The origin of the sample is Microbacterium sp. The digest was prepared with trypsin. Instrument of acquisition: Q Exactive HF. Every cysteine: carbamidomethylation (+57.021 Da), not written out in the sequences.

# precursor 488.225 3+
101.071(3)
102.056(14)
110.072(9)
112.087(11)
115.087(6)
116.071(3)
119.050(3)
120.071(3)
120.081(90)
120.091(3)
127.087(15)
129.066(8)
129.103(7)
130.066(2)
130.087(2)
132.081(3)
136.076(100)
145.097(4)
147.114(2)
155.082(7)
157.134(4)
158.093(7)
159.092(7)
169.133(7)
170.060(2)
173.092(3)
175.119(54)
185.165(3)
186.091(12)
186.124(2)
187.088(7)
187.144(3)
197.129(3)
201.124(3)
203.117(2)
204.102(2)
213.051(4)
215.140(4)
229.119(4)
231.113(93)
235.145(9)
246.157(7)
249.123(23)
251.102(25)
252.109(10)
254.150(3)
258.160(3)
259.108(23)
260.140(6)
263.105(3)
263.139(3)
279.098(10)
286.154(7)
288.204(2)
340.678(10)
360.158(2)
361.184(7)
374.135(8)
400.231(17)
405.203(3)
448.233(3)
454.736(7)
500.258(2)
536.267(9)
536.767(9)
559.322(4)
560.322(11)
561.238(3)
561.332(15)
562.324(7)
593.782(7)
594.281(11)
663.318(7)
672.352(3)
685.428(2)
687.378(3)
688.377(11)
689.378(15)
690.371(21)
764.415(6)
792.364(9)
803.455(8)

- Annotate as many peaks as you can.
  [(175.119, "y1 +R"), (361.184, "y3 +GE"), (340.678, "y5(2+) +YR"), (405.203, "y6(2+) +E"), (454.736, "y7(2+) +V"), (536.267, "y8(2+) +Y"), (593.782, "y9(2+) +D"), (158.093, "y1-17"), (286.154, "y2-18"), (500.258, "y4-17"), (663.318, "y5-17"), (792.364, "y6-17"), (259.108, "b2-18"), (374.135, "b3-18"), (102.056, "a1"), (249.123, "a2"), (201.124, "internal VE-28"), (229.119, "internal VE"), (235.145, "internal YV-28"), (251.102, "internal DY-28"), (263.105, "internal FD"), (263.139, "internal YV"), (279.098, "internal DY"), (112.087, "imm R-17"), (120.081, "imm F"), (136.076, "imm Y"), (536.767, "y8(2+)+i")]

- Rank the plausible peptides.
  EFDYVEYRGER
Certainty: secure, 99%

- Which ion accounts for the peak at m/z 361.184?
  Ion y3 is the peak at m/z 361.184: the last 3 residues (GER), charge 1+.

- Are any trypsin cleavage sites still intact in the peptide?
  1 missed, following R8.

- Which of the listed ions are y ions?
  y1, y3, y5, y6, y7, y8 and y9.

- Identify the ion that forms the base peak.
  It is imm Y at m/z 136.076: the immonium ion of tyrosine.